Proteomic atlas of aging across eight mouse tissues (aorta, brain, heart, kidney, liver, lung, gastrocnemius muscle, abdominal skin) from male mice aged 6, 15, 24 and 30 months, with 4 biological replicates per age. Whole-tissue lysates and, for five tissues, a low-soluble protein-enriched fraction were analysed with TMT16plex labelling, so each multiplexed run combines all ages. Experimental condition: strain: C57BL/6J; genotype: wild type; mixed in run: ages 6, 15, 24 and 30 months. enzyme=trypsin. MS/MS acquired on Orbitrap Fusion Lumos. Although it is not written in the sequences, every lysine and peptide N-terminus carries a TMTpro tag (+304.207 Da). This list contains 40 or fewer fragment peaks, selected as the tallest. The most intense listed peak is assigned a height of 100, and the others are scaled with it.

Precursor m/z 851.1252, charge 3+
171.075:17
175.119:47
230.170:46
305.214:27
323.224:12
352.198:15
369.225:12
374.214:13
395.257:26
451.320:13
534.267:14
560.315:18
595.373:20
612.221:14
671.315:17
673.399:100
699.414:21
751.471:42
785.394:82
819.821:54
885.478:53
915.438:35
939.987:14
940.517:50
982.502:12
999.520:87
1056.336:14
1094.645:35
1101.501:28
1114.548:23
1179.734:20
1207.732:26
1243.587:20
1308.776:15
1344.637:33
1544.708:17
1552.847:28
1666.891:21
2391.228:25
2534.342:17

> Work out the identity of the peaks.
y6+	673.399
y9+	999.520
y8+	885.478
y1+	175.119
b4+	1094.645
y12+	1344.637
b8+	1552.847
tag ion	305.214
b5+	1207.732
y10+	1114.548
b9+	1666.891
y11+	1243.587
a5+	1179.734
y5+	560.315
b6+	1308.776
b11++	939.987
y3+	374.214
y9-NH3+	982.502

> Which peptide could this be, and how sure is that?
KENNLTEDNPDLSVAQR - 0.99

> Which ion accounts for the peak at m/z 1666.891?
The peak at m/z 1666.891 is the ion b9+, which here means the first 9 residues (KENNLTEDN), charge 1+.

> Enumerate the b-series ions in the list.
b4, b5, b6, b8, b9 and b11.

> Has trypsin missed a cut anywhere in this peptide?
It contains 1, located after K1.

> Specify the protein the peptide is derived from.
Sentrin-specific protease 7 (Senp7, Q8BUH8), residues 802 to 818.